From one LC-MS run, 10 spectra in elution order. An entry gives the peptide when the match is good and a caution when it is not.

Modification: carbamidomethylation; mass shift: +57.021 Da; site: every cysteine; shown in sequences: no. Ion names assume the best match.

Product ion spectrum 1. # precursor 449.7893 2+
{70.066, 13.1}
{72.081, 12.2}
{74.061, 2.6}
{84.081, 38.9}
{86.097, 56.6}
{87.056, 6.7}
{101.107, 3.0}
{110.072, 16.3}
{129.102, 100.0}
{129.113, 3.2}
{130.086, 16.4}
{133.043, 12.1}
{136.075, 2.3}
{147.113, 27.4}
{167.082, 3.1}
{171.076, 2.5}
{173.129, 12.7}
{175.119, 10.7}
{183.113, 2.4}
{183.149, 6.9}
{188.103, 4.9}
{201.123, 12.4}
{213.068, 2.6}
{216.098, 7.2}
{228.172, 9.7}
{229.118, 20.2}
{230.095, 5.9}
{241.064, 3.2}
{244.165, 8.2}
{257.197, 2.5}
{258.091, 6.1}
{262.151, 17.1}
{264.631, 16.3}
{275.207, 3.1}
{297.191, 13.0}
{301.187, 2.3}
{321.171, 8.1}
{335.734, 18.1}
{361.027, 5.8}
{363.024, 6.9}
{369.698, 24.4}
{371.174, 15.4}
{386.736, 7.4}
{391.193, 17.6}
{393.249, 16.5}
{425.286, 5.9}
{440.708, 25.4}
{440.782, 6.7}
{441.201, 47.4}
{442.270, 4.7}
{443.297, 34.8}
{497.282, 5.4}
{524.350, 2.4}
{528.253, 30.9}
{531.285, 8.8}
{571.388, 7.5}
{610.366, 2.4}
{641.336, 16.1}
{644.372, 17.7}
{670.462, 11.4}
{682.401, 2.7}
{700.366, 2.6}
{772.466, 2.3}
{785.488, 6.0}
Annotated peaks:
147.113 → y1
275.207 → y2
443.297 → y4
571.388 → y5
670.462 → y6
335.734 → y6++
785.488 → y7
393.249 → y7++
229.118 → b2
129.102 → y1-H2O
130.086 → y1-NH3
257.197 → y2-H2O
425.286 → y4-H2O
201.123 → a2
440.782 → prec-H2O++
297.191 → int. KPA
70.066 → imm. P
72.081 → imm. V
84.081 → imm. K-NH3
86.097 → imm. L/I
101.107 → imm. K
Plausible peptides:
  IDVKPAKK (0.95)
PTMs: none | Monoisotopic mass: 897.5648 Da | Share of listed intensity explained: 50% | Cleavages seen: 6 of 7

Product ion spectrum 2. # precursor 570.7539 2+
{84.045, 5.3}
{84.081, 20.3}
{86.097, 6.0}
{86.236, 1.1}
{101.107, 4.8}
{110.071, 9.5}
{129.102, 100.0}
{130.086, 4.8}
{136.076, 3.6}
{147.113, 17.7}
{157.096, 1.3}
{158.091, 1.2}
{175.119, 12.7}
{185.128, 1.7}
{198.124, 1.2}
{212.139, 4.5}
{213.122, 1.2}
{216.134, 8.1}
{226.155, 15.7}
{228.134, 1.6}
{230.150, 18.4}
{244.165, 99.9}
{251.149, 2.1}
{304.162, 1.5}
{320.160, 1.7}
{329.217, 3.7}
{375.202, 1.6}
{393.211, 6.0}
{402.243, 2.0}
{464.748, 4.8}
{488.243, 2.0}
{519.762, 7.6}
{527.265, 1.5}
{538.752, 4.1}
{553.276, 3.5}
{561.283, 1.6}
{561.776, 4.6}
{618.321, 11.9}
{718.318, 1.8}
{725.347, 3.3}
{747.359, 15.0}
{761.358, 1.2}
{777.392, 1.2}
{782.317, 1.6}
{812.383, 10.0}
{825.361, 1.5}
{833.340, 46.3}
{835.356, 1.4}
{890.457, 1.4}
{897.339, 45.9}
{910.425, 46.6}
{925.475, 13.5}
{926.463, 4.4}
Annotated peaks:
147.113 → y1
244.165 → y2
777.392 → y6
782.317 → b6
897.339 → b7
129.102 → y1-H2O
130.086 → y1-NH3
226.155 → y2-H2O
718.318 → b6-CH4SO
833.340 → b7-CH4SO
538.752 → prec-CH4SO++
84.081 → imm. K-NH3
101.107 → imm. K
Plausible peptides:
  TM[Oxidation]DRFDDPK (0.60)
Probably mixed in: TKYESEGVAR/2 at m/z 570.29, with y1 175.119, b2 230.150, b3 393.211, y4 402.243, y6 618.321, y7 747.359, y8 910.425

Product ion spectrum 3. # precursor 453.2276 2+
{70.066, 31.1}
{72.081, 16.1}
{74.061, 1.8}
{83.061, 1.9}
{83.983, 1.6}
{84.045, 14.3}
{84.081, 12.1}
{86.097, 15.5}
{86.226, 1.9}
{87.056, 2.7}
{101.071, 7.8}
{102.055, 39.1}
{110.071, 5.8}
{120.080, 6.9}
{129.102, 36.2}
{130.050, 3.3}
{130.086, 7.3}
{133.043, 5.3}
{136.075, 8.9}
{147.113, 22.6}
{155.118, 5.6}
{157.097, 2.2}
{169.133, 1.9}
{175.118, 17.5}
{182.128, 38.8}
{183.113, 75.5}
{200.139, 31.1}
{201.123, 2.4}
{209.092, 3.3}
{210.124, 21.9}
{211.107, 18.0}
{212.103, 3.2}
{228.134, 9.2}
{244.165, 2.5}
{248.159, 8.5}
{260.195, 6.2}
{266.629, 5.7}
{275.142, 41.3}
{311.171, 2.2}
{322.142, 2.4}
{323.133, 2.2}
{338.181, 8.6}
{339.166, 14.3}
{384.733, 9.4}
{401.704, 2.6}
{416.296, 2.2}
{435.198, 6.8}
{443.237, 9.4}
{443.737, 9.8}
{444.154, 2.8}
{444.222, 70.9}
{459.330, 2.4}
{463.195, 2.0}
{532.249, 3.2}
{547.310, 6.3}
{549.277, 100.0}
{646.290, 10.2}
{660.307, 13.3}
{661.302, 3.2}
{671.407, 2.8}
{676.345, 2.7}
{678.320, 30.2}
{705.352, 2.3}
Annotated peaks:
175.118 → y1
338.181 → y2
549.277 → y4
275.142 → y4++
678.320 → y5
228.134 → b2
435.198 → y3-NH3
532.249 → y4-NH3
266.629 → y4-NH3++
660.307 → y5-H2O
210.124 → b2-H2O
211.107 → b2-NH3
339.166 → b3-H2O
101.071 → a1
200.139 → a2
444.222 → prec-H2O++
212.103 → int. PN
70.066 → imm. P
72.081 → imm. V
84.045 → imm. E-H2O
87.056 → imm. N
102.055 → imm. E
136.075 → imm. Y
Plausible peptides:
  QVEPNYR (0.35)

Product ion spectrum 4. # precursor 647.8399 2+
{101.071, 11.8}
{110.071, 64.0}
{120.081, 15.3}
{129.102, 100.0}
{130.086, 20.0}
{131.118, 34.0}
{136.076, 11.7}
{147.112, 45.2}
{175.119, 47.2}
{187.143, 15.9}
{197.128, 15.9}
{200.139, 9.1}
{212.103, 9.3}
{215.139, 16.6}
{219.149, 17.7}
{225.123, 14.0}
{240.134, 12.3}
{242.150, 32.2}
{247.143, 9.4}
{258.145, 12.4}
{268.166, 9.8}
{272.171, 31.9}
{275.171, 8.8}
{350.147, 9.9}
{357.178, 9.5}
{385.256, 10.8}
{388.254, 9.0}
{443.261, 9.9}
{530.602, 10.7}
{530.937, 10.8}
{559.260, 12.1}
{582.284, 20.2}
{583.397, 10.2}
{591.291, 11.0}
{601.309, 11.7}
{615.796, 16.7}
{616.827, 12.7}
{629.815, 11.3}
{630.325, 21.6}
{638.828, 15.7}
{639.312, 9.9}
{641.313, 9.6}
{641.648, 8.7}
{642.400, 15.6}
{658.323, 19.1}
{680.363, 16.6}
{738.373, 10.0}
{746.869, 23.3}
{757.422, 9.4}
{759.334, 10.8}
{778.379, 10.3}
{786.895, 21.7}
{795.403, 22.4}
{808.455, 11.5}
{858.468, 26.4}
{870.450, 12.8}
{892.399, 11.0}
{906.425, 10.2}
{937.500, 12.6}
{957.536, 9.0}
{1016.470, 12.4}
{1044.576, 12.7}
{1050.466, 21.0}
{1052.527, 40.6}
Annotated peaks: no assignments
Plausible peptides: unidentified

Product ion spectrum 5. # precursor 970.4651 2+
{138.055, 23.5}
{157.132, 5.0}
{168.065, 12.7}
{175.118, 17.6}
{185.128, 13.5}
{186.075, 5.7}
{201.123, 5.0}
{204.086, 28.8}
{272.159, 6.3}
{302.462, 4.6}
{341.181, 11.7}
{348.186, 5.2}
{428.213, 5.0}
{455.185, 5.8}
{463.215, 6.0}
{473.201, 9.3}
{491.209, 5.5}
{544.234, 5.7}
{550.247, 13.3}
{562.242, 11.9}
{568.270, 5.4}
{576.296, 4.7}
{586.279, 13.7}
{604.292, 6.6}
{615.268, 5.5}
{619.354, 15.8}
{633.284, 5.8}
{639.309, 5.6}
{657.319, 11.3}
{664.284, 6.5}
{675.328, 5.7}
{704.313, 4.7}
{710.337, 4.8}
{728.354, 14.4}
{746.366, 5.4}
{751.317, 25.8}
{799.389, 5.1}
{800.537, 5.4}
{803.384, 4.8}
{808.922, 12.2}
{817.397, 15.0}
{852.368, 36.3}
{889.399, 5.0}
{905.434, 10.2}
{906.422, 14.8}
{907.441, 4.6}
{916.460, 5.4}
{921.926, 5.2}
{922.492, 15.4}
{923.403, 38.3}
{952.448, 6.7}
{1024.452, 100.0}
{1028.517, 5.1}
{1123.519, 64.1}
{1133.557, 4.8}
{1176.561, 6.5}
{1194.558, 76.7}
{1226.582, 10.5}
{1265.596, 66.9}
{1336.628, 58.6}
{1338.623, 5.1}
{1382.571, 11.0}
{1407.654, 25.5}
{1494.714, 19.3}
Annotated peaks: no assignments
Plausible peptides: none found

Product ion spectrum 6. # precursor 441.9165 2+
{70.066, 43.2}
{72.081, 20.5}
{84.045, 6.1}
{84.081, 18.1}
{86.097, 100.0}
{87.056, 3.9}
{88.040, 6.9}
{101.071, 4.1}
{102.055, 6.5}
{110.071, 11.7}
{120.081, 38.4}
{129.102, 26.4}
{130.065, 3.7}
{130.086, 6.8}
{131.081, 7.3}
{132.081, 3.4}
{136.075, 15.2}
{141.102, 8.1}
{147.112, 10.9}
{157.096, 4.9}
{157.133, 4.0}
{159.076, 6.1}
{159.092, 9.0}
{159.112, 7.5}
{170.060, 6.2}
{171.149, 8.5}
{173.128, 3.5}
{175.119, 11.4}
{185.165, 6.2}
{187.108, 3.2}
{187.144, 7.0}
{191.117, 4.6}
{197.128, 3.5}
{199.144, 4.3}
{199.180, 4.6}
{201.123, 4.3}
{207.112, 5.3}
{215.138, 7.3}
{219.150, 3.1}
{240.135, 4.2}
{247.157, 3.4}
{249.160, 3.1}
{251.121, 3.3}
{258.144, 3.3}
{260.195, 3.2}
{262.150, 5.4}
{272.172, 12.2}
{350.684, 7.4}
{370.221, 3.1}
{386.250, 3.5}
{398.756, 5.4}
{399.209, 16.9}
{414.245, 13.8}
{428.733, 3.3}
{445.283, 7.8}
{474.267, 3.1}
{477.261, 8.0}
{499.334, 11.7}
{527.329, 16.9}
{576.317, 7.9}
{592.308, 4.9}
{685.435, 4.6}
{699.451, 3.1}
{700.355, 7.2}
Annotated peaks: no assignments
Plausible peptides: not identified

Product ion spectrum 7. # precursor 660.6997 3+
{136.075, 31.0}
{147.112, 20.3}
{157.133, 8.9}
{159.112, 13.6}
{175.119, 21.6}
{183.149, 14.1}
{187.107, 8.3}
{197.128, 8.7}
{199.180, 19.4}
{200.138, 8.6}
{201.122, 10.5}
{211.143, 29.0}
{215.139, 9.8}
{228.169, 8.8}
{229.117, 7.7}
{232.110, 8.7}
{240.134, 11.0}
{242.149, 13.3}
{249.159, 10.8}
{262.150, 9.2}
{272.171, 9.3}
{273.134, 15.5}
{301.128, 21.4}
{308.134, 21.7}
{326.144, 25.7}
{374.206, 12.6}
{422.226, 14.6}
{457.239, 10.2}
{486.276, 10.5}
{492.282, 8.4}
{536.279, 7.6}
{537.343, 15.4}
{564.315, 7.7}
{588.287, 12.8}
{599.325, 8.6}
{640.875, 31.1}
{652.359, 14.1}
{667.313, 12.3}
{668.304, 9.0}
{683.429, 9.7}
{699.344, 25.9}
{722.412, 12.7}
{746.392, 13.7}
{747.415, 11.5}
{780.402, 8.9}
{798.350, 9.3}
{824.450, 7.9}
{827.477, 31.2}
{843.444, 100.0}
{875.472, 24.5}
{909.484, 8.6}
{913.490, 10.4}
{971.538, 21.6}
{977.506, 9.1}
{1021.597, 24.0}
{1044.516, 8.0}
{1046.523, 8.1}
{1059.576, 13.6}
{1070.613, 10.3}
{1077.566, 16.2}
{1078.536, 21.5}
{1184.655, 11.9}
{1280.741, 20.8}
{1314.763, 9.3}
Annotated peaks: no assignments
Plausible peptides: unidentified
Seems to contain ions of: TSHPLYPLVKPFNNVPR/3 at m/z 660.37, with y1 175.119, y2 272.171, b3 326.144, b5 536.279, y5 599.325, b6 699.344, y6 746.392, y7 843.444, b8 909.484, y8 971.538, y9 1070.613, y11 1280.741

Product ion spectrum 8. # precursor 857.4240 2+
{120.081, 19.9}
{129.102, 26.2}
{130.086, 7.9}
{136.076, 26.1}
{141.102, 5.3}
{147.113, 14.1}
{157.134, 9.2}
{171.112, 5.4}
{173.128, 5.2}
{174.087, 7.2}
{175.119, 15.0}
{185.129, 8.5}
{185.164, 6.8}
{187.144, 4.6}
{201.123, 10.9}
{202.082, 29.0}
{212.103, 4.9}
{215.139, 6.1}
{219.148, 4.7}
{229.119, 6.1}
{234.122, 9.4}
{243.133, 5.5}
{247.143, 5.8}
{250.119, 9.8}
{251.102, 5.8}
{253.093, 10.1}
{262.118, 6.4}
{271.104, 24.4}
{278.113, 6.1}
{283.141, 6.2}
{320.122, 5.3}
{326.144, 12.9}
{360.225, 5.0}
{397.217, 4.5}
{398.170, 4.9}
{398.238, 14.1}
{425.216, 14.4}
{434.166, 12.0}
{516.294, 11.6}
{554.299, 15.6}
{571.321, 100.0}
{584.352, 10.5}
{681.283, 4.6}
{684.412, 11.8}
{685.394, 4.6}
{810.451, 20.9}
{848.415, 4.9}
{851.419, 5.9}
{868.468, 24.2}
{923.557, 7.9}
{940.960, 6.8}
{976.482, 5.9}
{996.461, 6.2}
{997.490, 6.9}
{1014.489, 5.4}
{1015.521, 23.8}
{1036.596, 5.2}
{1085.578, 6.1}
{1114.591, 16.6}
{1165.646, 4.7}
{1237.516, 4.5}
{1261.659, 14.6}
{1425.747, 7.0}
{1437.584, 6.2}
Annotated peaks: no assignments
Plausible peptides: no confident match

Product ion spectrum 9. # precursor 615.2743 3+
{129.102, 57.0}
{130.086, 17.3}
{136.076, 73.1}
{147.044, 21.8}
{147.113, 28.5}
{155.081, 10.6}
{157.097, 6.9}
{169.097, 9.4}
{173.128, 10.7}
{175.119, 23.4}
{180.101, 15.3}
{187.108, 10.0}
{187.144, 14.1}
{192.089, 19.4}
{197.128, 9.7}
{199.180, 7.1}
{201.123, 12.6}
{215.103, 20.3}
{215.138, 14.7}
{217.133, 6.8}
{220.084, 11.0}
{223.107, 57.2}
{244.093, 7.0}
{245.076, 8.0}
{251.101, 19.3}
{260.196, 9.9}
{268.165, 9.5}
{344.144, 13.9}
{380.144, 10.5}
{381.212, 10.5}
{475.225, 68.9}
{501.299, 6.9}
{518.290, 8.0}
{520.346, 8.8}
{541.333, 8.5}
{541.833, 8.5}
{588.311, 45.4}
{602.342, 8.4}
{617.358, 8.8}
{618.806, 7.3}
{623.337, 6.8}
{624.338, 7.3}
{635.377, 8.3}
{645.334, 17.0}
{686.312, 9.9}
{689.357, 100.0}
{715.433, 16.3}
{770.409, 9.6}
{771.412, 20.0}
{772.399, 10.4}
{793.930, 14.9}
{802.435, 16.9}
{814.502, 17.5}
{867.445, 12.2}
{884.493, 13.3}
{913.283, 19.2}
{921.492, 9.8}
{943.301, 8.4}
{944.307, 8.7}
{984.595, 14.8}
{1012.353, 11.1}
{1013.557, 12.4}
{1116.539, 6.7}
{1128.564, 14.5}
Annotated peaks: no assignments
Plausible peptides: no reliable match

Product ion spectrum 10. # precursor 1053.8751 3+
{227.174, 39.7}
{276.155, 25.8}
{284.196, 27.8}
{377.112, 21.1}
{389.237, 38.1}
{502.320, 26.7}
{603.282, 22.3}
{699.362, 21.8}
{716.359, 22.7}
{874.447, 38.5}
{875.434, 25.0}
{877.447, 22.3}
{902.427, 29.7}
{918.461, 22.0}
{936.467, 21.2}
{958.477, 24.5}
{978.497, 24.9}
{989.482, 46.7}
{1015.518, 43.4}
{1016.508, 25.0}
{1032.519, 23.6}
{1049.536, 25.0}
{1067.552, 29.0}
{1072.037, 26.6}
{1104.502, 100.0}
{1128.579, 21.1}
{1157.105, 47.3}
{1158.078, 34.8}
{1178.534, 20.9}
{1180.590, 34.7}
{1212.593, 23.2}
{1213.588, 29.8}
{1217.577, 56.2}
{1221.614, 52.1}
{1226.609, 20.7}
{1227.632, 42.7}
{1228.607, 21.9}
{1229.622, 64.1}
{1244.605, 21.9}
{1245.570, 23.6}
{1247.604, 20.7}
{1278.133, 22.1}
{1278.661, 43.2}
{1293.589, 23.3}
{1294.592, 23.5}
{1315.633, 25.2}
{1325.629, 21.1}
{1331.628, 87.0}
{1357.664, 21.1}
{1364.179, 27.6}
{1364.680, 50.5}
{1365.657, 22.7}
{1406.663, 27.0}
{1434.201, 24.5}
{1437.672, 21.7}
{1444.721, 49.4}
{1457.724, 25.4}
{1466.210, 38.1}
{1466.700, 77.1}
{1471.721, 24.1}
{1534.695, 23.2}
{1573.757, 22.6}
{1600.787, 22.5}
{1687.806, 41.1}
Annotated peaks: no assignments
Plausible peptides: not identified

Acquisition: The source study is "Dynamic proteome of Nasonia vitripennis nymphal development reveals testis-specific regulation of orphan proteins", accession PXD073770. Taxon: Nasonia vitripennis. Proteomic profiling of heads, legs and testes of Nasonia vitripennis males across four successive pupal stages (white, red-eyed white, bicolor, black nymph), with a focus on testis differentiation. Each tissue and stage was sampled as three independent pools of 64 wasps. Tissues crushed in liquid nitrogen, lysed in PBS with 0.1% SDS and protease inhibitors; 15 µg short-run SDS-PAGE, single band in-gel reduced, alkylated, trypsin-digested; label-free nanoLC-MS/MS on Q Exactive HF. Digest: trypsin. Analysis was carried out on Q Exactive HF.